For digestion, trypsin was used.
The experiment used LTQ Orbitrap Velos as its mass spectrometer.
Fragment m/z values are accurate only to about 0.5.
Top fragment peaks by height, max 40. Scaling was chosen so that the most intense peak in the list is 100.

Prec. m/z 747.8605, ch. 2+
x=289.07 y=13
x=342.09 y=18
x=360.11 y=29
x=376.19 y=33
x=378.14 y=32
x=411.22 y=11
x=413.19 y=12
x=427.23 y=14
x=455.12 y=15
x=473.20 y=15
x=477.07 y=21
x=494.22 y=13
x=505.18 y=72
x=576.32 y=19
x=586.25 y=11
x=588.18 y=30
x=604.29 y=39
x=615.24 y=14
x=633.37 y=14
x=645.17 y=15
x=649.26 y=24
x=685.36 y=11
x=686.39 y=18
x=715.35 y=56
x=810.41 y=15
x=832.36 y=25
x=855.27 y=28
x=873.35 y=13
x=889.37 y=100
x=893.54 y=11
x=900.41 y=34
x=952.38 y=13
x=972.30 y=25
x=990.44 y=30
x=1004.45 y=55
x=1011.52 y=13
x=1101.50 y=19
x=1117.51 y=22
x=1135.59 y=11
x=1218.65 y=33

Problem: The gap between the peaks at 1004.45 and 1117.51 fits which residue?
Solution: The step is 113.06; leucine or isoleucine (L/I) has residue mass 113.08 and matches it.

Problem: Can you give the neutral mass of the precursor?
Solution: 1493.706 Da, from (m/z − 1.00728) × 2.

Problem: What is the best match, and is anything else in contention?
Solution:
- EFTLDGVEVESNR	0.99

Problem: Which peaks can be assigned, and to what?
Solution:
289.07  y(2)
376.19  y(3)
505.18  y(4)
604.29  y(5)
832.36  y(7)
889.37  y(8)
1004.45  y(9)
1117.51  y(10)
1218.65  y(11)
378.14  b(3)
990.44  b(9)
586.25  y(5)-H2O
360.11  b(3)-H2O
473.20  b(4)-H2O
588.18  b(5)-H2O
645.17  b(6)-H2O
873.35  b(8)-H2O
1101.50  b(10)-H2O

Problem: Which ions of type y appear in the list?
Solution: y2, y3, y4, y5, y7, y8, y9, y10 and y11.

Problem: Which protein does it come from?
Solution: Serine-threonine kinase receptor-associated protein (CGC20_32750, A0A3Q8IHK6), residues 266 to 278.